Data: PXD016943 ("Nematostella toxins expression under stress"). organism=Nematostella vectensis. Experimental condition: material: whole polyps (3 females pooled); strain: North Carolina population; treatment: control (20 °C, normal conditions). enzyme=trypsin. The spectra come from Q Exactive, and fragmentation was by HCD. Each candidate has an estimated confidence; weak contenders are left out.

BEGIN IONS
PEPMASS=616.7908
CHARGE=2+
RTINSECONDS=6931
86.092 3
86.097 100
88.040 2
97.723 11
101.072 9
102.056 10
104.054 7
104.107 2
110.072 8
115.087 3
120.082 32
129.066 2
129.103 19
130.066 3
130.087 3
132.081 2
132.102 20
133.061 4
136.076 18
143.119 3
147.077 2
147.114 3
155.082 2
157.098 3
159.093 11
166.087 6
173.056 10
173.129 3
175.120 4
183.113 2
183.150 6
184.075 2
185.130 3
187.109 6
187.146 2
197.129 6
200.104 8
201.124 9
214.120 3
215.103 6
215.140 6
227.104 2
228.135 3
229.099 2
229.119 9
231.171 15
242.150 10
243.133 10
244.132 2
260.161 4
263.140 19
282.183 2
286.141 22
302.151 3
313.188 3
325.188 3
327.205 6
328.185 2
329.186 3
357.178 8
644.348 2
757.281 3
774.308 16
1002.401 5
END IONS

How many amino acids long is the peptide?
Number of residues: 11.

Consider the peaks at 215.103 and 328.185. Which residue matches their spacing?
A difference of 113.082 is observed; it matches leucine or isoleucine (L/I), residue mass 113.084.

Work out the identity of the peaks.
y1 +L (132.102); y2 +V (231.171); b2 +VD (215.103); b3 +L (328.185); b7 (774.308); b9 +PM (1002.401); b7-NH3 (757.281); a2 (187.109); L/I immonium (86.097); D immonium (88.040); M immonium (104.054)

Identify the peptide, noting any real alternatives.
VDLNDC[+57.0215]GPMVL
How sure: secure
Runners-up: n/a

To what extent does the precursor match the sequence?
Error +7.6 ppm vs. calculated m/z 616.7861.

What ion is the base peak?
The signal at m/z 86.097 corresponds to L/I immonium, namely the immonium ion of leucine or isoleucine.